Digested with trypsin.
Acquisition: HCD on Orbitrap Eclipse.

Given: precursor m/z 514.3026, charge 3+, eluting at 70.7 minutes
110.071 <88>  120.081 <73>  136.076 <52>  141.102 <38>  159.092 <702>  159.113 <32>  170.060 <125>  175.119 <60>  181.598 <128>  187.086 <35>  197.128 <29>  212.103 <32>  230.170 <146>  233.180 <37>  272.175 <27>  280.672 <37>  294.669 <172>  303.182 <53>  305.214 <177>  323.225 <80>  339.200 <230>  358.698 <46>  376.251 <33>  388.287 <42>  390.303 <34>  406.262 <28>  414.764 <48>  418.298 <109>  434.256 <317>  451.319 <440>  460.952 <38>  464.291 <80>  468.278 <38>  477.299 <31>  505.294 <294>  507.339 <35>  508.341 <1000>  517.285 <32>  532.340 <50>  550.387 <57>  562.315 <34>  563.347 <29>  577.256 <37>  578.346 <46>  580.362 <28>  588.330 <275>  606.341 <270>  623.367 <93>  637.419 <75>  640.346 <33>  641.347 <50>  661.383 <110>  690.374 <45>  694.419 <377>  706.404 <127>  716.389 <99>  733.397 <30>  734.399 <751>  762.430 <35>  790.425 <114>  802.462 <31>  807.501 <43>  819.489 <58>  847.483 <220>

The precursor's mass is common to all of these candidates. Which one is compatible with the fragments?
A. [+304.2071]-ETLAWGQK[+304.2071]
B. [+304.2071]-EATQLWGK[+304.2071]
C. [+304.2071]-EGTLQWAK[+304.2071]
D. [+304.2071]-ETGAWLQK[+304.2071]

Select B ([+304.2071]-EATQLWGK[+304.2071]).

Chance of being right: 99%
Fragment ions: 508.34 is y2 | 734.40 is b4 | 159.09 is W immonium | 451.32 is y1 | 694.42 is y3 | 434.26 is b1 | 505.29 is b2 | 588.33 is b3-H2O | 606.34 is b3 | 339.20 is y3-NH3^2+ | 847.48 is b5 | 305.21 is tag ion | 706.40 is a4 | 716.39 is b4-H2O | 819.49 is a5 | 578.35 is a3 | 807.50 is y4 | 477.30 is a2 | 406.26 is a1